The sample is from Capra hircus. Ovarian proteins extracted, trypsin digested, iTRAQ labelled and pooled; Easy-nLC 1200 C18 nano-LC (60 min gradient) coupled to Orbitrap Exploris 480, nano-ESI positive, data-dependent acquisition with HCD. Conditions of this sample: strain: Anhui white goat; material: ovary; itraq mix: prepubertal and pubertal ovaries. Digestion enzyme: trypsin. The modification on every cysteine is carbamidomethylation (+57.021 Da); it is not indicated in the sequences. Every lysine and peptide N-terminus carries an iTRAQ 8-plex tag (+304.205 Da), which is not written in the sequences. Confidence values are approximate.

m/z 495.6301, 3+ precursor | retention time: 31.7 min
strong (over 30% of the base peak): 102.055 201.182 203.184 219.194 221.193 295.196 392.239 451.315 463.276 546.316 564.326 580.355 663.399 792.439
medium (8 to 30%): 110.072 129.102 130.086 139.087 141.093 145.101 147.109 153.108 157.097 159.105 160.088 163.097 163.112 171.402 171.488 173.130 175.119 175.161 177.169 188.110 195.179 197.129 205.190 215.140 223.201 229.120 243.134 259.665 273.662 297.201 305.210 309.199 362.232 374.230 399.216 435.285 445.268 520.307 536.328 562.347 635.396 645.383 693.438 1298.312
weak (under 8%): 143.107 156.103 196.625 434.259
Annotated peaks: 451.315: y1, 580.355: y2, 693.438: y3, 392.239: b1, 463.276: b2, 564.326: b3, 663.399: b4, 792.439: b5, 562.347: y2-H2O, 445.268: b2-H2O, 546.316: b3-H2O, 645.383: b4-H2O, 435.285: a2, 536.328: a3, 635.396: a4, 243.134: internal-EL, 102.055: imm(E), 305.210: tag ion
Assignment: SATVELEK
Confidence in the match: 0.99
Modifications: only the fixed ones; Elemental formula: C51[13C]14H113N15[15N]2O21; Calculated mass: 1483.8707 Da; Intensity explained: 51%; Cleavages seen: 7 of 7; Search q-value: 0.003; Order not shown by the fragments: none